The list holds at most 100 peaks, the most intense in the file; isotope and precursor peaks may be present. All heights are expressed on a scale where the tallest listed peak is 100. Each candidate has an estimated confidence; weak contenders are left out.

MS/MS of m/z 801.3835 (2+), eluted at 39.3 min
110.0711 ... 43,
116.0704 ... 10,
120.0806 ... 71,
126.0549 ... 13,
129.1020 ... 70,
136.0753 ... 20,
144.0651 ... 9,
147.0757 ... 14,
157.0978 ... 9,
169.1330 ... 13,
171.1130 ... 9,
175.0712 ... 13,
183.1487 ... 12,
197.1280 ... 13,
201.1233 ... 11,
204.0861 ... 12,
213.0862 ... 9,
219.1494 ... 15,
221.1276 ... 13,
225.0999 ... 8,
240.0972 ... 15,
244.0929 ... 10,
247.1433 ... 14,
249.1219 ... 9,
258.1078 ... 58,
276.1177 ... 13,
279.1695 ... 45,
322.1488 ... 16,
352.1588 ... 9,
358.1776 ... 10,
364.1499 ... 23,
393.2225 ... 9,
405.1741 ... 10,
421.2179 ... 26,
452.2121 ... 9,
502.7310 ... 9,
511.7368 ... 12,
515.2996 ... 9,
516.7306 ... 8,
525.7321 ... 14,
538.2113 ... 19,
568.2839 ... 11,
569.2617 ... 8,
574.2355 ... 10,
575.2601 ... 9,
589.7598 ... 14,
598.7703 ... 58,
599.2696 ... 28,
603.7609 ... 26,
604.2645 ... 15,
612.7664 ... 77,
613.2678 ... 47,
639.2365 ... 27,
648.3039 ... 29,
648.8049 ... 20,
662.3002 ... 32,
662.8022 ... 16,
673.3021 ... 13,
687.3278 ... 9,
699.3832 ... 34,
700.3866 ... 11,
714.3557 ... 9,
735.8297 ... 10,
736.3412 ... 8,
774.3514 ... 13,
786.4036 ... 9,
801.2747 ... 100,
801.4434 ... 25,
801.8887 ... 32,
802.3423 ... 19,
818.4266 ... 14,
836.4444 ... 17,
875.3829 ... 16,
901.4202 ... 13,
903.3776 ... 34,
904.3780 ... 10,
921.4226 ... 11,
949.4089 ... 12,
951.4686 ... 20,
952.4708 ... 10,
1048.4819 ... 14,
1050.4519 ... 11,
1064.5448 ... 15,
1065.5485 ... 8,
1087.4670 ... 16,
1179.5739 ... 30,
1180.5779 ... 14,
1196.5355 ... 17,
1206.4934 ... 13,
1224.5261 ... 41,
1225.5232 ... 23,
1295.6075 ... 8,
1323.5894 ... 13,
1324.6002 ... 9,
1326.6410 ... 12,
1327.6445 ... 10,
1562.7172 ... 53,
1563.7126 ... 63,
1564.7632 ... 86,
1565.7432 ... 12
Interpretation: SSTFDIDHPSHVFL
Certainty: 99%
Other possibilities: none found
Modifications: none
Molecular formula: C73H104N18O23
Monoisotopic mass: 1600.7522 Da
Intensity explained: 48%
Source protein: Uncharacterized protein LOC113469268 (LOC113469268, A0A3Q0J7F0)
Order not shown by the fragments: P9-S10
Marked peaks: y2 = 279.17 | y4 = 515.30 | y6 = 699.38 | y7 = 836.44 | y8 = 951.47 | y9 = 1064.54 | y10 = 1179.57 | y11 = 1326.64 | y12++ = 714.36 | b2 = 175.07 | b3 = 276.12 | b5 = 538.21 | b8 = 903.38 | b10 = 1087.47 | b11 = 1224.53 | b11++ = 612.77 | b12 = 1323.59 | b12++ = 662.30 | b13++ = 735.83 | y7-H2O = 818.43 | b3-H2O = 258.11 | b4-H2O = 405.17 | b11-H2O = 1206.49 | b11-H2O++ = 603.76 | a2 = 147.08 | a8 = 875.38 | a11 = 1196.54 | int(HPS) = 322.15 | int(TFD) = 364.15 | int(PSHV) = 421.22 | int(PSHVF) = 568.28 | H immonium = 110.07 | F immonium = 120.08 | b11-H2O++ isotope = 604.26 | b11++ isotope = 613.27 | b12++ isotope = 662.80 | y6 isotope = 700.39 | b8 isotope = 904.38 | y8 isotope = 952.47 | y9 isotope = 1065.55 | y10 isotope = 1180.58 | b11 isotope = 1225.52 | b12 isotope = 1324.60 | y11 isotope = 1327.64

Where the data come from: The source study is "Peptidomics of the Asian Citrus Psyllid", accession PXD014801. Species sampled: Diaphorina citri. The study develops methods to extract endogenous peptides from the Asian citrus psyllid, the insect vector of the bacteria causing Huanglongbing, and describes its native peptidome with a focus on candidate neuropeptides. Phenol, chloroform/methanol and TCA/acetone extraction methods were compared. Data were acquired on peptides that had not been treated with a protease. Run on Orbitrap Fusion Lumos.